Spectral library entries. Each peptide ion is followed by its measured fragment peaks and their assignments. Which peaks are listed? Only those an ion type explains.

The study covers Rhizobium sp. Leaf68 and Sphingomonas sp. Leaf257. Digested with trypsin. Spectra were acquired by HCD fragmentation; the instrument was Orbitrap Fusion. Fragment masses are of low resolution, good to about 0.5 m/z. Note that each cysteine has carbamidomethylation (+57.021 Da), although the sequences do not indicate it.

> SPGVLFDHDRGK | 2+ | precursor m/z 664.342
129.06 35 <y1-H2O>, 157.09 27 <a2>, 185.14 25 <b2>, 242.12 48 <b3>, 313.18 44 <a4>, 341.18 50 <b4>, 360.31 25 <y3>, 436.23 20 <b5-H2O>,
437.84 16 <y7^2>, 454.30 19 <b5>, 572.33 59 <y10^2>, 612.21 92 <y5>, 613.07 15 <y5 isotope>, 620.91 27 <y11^2>, 655.44 100 <precursor-H2O^2>, 716.42 20 <b7>,
727.48 23 <y6>, 874.37 55 <y7>, 875.43 12 <y7 isotope>, 968.40 11 <b9>, 987.52 64 <y8>
P(correct): 0.99

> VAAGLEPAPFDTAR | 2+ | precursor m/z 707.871
143.11 8 <a2>, 171.09 15 <b2>, 175.08 4 <y1>, 242.12 11 <b3>, 299.16 5 <b4>, 347.18 6 <y3>, 384.29 10 <a5>, 412.04 8 <b5>,
513.35 7 <a6>, 523.26 3 <b6-H2O>, 541.20 7 <b6>, 689.26 3 <y6-NH3>, 874.48 100 <y8>, 875.43 24 <y8 isotope>, 985.53 6 <y9-H2O>, 1003.57 11 <y9>,
1004.52 4 <y9 isotope>
P(correct): 0.99

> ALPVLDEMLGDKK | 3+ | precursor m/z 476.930
147.12 48 <y1>, 157.10 100 <a2>, 185.14 28 <b2>, 275.21 33 <y2>, 280.83 7 <y5^2>, 401.79 5 <y7-H2O^2>, 415.67 17 <y11^3>, 429.26 5 <y4-H2O>,
447.28 38 <y4>, 448.39 7 <y4 isotope>, 524.80 19 <y9^2>, 560.42 26 <y5>, 561.44 7 <y5 isotope>, 574.43 8 <y10^2>, 609.30 6 <b6>, 622.78 24 <y11^2>,
691.42 13 <y6>, 692.37 4 <y6 isotope>, 820.44 13 <y7>, 935.47 22 <y8>, 936.44 7 <y8 isotope>, 1048.57 39 <y9>, 1049.56 12 <y9 isotope>
P(correct): 0.99

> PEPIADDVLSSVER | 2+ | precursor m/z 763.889
175.10 16 <y1>, 199.12 28 <a2>, 227.14 36 <b2>, 324.22 8 <b3>, 409.37 7 <a4>, 437.25 14 <b4>, 438.32 5 <b4 isotope>, 577.36 18 <y5>,
623.25 6 <b6>, 651.00 100 <y12^2>, 690.41 21 <y6>, 789.42 13 <y7>, 904.48 15 <y8>, 905.65 5 <y8 isotope>, 1019.49 21 <y9>, 1020.46 5 <y9 isotope>,
1090.59 53 <y10>, 1091.54 12 <y10 isotope>, 1300.73 6 <y12>
P(correct): 0.99

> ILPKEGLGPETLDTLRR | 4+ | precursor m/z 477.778
175.11 14 <y1>, 199.21 47 <a2>, 227.18 17 <b2>, 502.55 12 <y8^2>, 529.15 23 <y14^3>, 545.45 11 <y4>, 546.43 3 <y4 isotope>, 550.99 17 <y9^2>,
561.51 32 <y15^3>, 579.56 38 <y10^2>, 635.98 8 <y11^2>, 638.40 3 <b6>, 643.37 5 <y5-NH3>, 664.63 59 <y12^2>, 729.13 100 <y13^2>, 793.21 21 <y14^2>
P(correct): 0.99

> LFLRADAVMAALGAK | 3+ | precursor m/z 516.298
120.10 32 <imm(F)>, 129.15 13 <y1-H2O>, 147.13 16 <y1>, 218.15 9 <y2>, 233.21 30 <a2>, 261.17 9 <b2>, 275.19 41 <y3>, 331.22 10 <y7^2>,
356.26 7 <b3-H2O>, 358.84 8 <b6^2>, 388.30 29 <y4>, 389.27 7 <y4 isotope>, 429.82 18 <y13^3>, 459.30 41 <y5>, 460.32 9 <y5 isotope>, 530.37 88 <y6 or b4>,
644.19 100 <y13^2>, 661.42 90 <y7>, 662.40 30 <y7 isotope>, 716.49 40 <b6>, 717.62 71 <y14^2>, 760.46 9 <y8>, 787.50 86 <b7>, 788.51 42 <b7 isotope>,
886.58 50 <b8>, 887.58 25 <b8 isotope>
P(correct): 0.99